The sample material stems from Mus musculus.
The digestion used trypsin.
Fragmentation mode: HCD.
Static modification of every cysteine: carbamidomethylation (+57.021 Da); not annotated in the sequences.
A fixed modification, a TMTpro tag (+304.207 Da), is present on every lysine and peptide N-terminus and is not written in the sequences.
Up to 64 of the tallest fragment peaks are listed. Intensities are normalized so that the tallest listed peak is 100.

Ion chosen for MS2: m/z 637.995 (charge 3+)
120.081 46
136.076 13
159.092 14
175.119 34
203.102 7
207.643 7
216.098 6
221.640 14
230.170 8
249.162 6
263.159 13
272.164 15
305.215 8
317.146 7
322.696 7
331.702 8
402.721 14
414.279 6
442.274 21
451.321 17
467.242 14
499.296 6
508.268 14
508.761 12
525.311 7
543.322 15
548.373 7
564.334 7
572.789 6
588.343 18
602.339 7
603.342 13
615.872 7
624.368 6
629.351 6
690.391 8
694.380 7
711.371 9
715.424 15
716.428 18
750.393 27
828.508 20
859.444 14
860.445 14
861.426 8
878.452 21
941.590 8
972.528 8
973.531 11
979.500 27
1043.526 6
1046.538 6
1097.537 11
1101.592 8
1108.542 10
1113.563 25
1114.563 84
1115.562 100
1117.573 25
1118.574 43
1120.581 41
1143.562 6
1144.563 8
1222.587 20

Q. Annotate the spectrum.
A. imm(F) (120.081) | imm(W) (159.092) | y1 (175.119) | b1^2+ (221.640) | b2-H2O^2+ (263.159) | b2^2+ (272.164) | whole tag (305.215) | b4^2+ (402.721) | a1 (414.279) | b1 (442.274) | b5^2+ (467.242) | y3 (508.268) | b6-H2O^2+ (508.761) | b2-H2O (525.311) | b2 (543.322) | b7-H2O^2+ (572.789) | b3 (690.391) | y5 (750.393) | y6-H2O (860.445) | y6-NH3 (861.426) | y6 (878.452) | y7 (979.500) | y8 (1108.542) | b7-H2O (1144.563) | y9 (1222.587)

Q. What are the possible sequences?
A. HTFNETQIEWFR, very high, 99%

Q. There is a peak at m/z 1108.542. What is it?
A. Identity of m/z 1108.542: y8 - the last 8 residues (ETQIEWFR), charge 1+.